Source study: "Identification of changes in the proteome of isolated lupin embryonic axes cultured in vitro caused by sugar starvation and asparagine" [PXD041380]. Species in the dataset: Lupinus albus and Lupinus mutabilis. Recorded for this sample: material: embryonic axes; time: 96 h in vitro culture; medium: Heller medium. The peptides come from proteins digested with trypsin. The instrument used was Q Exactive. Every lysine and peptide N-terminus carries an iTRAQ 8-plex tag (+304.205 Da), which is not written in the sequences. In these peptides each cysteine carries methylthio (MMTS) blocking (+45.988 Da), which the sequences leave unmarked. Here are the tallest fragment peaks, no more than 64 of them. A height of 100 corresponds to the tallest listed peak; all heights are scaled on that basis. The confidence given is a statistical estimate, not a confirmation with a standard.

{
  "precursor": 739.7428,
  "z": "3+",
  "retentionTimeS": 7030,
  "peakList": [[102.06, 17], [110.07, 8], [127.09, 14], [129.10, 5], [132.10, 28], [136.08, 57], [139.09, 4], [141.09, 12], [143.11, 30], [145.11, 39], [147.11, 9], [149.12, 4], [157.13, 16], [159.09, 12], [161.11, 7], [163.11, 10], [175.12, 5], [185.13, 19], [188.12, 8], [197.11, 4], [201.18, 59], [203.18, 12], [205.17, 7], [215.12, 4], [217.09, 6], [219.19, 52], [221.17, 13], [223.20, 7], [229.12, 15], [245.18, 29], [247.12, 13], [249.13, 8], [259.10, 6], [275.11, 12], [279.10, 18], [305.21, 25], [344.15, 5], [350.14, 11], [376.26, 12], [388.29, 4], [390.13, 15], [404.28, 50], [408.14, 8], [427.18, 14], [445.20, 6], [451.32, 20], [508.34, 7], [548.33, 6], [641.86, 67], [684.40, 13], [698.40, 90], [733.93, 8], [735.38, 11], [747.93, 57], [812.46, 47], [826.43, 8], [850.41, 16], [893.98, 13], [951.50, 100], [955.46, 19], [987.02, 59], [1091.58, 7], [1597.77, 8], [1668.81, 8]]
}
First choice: VSEDDKLVEYDALL
Confidence: almost certain
Theoretical neutral mass: 2216.2038 Da
Precursor mass error: +1.3 ppm
Intensity explained: 55%
Bonds covered: 11 of 13
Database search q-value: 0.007
Observed mass: 2216.207 Da
Specificity: one end was not made by the enzyme
Stretches of unproven order: S2-D4
Labelled peaks: y1 132.10 | b1 404.28 | b4 735.38 | b5 850.41 | b6++ 641.86 | b7++ 698.40 | b8++ 747.93 | b9++ 812.46 | b10++ 893.98 | b11++ 951.50 | b12++ 987.02 | int AL 185.13 | int VE 229.12 | int YD 279.10 | int YDA 350.14 | int EYD-H2O 390.13 | int EYD 408.14 | immonium Y 136.08 | tag ion 305.21